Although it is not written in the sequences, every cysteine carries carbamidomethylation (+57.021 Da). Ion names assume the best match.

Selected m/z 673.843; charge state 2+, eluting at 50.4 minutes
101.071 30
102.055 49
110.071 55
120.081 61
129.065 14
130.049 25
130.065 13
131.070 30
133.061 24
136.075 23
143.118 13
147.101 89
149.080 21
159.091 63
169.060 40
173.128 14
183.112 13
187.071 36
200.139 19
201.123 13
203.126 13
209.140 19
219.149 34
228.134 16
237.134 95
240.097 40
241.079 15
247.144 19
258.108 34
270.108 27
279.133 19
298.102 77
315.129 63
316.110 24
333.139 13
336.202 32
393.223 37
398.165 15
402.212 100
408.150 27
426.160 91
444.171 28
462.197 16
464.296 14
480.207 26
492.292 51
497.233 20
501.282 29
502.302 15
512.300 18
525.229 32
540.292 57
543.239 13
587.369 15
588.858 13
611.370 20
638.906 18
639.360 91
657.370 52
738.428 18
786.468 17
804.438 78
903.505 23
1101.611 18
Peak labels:
101.071  imm Q
102.055  a1
110.071  imm H
120.081  imm F
169.060  b2-H2O
187.071  b2
247.144  y2-H2O
298.102  b3-H2O
315.129  int(GEQ)
316.110  b3
336.202  int(VVH)
393.223  int(GVVH)
402.212  y3
426.160  b4-H2O
444.171  b4
501.282  y4
525.229  b5-H2O
543.239  b5
657.370  y6
804.438  y7
903.505  y8
Leading candidate: EGEQVFGVVHVF (very high)
Modifications: none | Chemical formula: C63H91N15O18 | Monoisotopic mass: 1345.6667 Da | Matched intensity: 45% | Bond coverage: 7 of 11 | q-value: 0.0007 | Observed mass: 1345.671 Da | Order not fixed by the main ion series: E1-G2, G7-V8, H10-F12

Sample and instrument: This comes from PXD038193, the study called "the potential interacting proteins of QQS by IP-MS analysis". This one is from Arabidopsis thaliana. Sample conditions: material: anthers; time: flower stage 12-15; genotype: wild type; extract: anti-GFP immunoprecipitation. The digestion used trypsin. Instrument used: LTQ. Fragmentation used: HCD.